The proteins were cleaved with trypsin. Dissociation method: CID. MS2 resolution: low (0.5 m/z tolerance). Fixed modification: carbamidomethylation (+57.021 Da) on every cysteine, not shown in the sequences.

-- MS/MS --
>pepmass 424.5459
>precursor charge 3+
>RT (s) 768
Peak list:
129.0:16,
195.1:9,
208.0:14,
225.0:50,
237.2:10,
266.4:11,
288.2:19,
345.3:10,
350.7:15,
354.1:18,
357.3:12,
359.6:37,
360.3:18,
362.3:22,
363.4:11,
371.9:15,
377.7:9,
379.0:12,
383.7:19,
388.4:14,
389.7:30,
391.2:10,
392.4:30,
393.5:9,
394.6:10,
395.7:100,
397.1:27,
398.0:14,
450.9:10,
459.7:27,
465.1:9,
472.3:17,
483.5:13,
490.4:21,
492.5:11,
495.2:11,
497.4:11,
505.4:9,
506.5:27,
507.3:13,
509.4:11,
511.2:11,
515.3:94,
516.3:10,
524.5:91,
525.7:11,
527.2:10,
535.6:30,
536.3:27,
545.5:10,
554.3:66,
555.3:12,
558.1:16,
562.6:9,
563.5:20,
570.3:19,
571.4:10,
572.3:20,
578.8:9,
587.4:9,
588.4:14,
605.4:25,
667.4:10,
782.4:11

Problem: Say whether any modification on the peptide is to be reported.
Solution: Modifications to report: none.

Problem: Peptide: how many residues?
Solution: Residues: 11.

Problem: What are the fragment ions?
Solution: 362.3 = y3 +TNK; 490.4 = y4 +K; 605.4 = y5 +D; 359.6 = y6^2+ +L; 459.7 = y8^2+ +AE; 524.5 = y9^2+ +E; 395.7 = y10^3+ +H; 225.0 = b2 +SH; 354.1 = b3 +E; 554.3 = b5 +AE; 667.4 = b6 +L; 782.4 = b7 +D; 506.5 = b9^2+ +KT; 563.5 = b10^2+ +N; 515.3 = y9-H2O^2+; 536.3 = b5-H2O; 555.3 = b5 M+1

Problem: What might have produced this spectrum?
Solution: SHEAELDKTNK [0.99]

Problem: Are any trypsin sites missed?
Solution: The enzyme failed to cut after K8, giving a count of 1.

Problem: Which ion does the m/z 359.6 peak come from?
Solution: m/z 359.6 is identified as y6^2+, representing the last 6 residues (LDKTNK), charge 2+.

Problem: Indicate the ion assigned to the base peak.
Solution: Identity of m/z 395.7: y10^3+ - the last 10 residues (HEAELDKTNK), charge 3+.